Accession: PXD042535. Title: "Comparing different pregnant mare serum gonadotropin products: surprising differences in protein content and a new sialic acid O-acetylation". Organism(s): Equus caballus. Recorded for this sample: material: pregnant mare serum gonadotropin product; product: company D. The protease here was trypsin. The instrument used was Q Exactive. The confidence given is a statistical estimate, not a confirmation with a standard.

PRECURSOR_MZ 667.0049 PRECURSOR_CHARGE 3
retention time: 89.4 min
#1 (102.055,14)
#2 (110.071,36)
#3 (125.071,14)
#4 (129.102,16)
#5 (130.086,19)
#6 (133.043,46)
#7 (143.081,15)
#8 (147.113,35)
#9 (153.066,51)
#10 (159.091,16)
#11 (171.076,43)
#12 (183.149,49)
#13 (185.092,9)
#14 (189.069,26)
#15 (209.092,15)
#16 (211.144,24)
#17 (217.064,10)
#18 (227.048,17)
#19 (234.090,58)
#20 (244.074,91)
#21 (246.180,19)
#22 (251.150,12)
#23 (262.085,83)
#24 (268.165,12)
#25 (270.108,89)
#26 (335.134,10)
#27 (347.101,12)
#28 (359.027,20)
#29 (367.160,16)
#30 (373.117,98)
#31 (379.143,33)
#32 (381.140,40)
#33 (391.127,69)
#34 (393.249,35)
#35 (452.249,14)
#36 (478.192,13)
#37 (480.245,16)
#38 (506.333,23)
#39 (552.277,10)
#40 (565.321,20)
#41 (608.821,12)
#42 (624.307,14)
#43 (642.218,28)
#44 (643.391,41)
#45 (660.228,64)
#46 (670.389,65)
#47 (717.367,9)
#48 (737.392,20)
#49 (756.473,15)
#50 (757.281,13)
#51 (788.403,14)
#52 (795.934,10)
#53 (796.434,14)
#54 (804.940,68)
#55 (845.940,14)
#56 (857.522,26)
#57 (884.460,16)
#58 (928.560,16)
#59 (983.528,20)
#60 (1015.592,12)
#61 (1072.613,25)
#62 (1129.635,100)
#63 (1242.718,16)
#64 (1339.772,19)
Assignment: C[Carbamidomethyl]TEPGDPLGGSATIHLFVK
Estimated probability: 99%
Next best: none
Modified residues: carbamidomethylation on C1; Molecular formula: C88H139N23O28S; Calculated mass: 1997.9881 Da; Precursor error: +2.4 ppm; Backbone bonds with an ion: 15 of 18; Source protein: Macrophage colony-stimulating factor 1 receptor (CSF1R, A0A9L0S2G1); Residues: 84-102; Organism: Equus caballus; Precursor neutral mass: 1997.993 Da; Order taken from the database: C1-T2, P4-D6
Fragment matches: 1129.635 -> y11, 373.117 -> b3-H2O, 244.074 -> b2-H2O, 270.108 -> internal PGD, 262.085 -> b2, 391.127 -> b3, 804.940 -> y16 2+, 670.389 -> y13 2+, 660.228 -> b6, 234.090 -> a2, 183.149 -> internal PL-CO, 133.043 -> a1, 643.391 -> y5, 110.071 -> imm H, 147.113 -> y1, 393.249 -> y3, 642.218 -> b6-H2O, 857.522 -> y7, 1072.613 -> y10, 211.144 -> internal PL, 506.333 -> y4, 565.321 -> y11 2+, 246.180 -> y2, 1339.772 -> y13, 130.086 -> y1-NH3, 480.245 -> internal PGDPL, 928.560 -> y8, 129.102 -> y1-H2O, 1242.718 -> y12, 367.160 -> internal PGDP, 756.473 -> y6, 102.055 -> imm E, 796.434 -> y16-H2O 2+ iso1, 757.281 -> b7, 1015.592 -> y9, 251.150 -> internal IH, 268.165 -> internal PLG, 795.934 -> y16-H2O 2+